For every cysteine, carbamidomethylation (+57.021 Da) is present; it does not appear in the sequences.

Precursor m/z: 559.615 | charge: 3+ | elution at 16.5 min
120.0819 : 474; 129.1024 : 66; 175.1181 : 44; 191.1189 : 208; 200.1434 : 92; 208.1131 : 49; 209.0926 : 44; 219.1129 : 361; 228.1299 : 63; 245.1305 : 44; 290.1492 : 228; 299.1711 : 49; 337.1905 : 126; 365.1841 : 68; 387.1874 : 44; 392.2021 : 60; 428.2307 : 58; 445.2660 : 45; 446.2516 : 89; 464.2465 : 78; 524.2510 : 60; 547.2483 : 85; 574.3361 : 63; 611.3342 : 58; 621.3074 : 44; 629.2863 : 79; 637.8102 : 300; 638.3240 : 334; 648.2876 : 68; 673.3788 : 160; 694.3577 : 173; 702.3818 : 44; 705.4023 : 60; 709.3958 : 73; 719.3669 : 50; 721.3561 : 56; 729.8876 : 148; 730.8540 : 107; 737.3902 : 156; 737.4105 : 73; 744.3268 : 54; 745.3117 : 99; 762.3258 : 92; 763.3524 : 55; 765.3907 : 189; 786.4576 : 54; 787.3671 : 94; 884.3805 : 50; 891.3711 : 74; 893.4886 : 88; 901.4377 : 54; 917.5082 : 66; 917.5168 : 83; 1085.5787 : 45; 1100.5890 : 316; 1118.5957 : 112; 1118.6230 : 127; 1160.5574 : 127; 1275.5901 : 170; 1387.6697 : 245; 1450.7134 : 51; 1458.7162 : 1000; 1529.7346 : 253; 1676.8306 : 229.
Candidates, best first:
  FAAINLENTEENRR	probable, 90%
  RFAAINLENTEENR	outside chance, 5%
More than one sequence is compatible with the scan.
PTMs: none; Theoretical neutral mass: 1675.8278 Da; Share of listed intensity explained: 49%; Backbone bonds with an ion: 8 of 13; Observed mass: 1675.823 Da; Residues whose order the peaks leave open: E7-E11, N12-R13
Fragment assignments under the best match: 120.0819 [imm F], 175.1181 [y1], 191.1189 [a2], 219.1129 [b2], 290.1492 [b3], 299.1711 [int AIN], 428.2307 [y3-NH3], 445.2660 [y3], 524.2510 [y8²⁺], 629.2863 [y10-NH3²⁺], 637.8102 [y10²⁺], 694.3577 [y11²⁺], 721.3561 [y12-NH3²⁺], 765.3907 [y13²⁺], 787.3671 [y6-NH3], 1160.5574 [y9], 1387.6697 [y11], 1458.7162 [y12], 1676.8306 [parent]

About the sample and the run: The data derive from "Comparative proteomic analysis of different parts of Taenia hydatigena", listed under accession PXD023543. Organism(s): Taenia hydatigena. Digested with trypsin. Acquisition instrument: TripleTOF 5600.